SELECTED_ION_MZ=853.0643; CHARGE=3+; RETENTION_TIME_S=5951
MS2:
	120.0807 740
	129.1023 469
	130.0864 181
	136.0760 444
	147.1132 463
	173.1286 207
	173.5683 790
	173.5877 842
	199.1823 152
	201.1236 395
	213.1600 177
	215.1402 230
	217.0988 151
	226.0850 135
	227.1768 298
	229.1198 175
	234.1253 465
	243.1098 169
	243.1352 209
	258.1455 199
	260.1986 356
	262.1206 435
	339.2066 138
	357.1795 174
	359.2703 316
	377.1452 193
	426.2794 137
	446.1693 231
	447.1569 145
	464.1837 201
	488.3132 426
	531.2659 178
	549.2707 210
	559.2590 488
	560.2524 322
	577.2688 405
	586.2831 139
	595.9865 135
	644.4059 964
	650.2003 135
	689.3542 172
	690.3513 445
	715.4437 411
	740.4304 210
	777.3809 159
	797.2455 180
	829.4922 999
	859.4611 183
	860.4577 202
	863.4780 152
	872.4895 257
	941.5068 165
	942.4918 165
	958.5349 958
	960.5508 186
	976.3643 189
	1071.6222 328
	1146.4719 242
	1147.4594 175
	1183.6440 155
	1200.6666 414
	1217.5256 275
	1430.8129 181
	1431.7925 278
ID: NFDSLISSNC[Methylthio]TEELENAGVEVLK 99%
PTMs: methylthio (MMTS) blocking on C10
Molecular formula: C107H173N27O41S2
Intensity explained: 63%
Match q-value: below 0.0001
From protein: Glutathione reductase, mitochondrial (Gsr, P47791)
Protein's organism: Mus musculus
Measured neutral mass: 2556.171 Da
Stretches of unproven order: N1-F2, S8-E12, G18-V19
Ions assigned:
  829.4922 y(8)
  644.4059 y(6)
  958.5349 y(9)
  120.0807 F immonium
  559.2590 b(5)-H2O
  129.1023 y(1)-H2O
  234.1253 a(2)
  147.1132 y(1)
  690.3513 b(6)
  262.1206 b(2)
  488.3132 y(4)
  1200.6666 y(11)
  715.4437 y(7)
  577.2688 b(5)
  260.1986 y(2)
  1071.6222 y(10)
  560.2524 b(5)-NH3
  359.2703 y(3)
  227.1768 int(LI)
  446.1693 b(4)-H2O
  215.1402 int(EL-CO)
  549.2707 a(5)
  243.1352 int(EL)
  464.1837 b(4)
  377.1452 b(3)
  130.0864 y(1)-NH3
  229.1198 int(VE)
  357.1795 int(LEN)
  243.1098 int(NAG)
  941.5068 y(9)-NH3
  777.3809 b(7)
  1183.6440 y(11)-NH3
  199.1823 int(LI-CO)
  447.1569 b(4)-NH3

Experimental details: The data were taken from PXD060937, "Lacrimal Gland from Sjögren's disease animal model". Source species: Mus musculus. Conditions of this sample: material: lacrimal gland; strain: BALB/c; health: healthy control; time: 38 weeks of age; extract: urea lysate, S-Trap tryptic digest. Proteolysis: trypsin. Acquisition: HCD on Orbitrap Fusion ETD.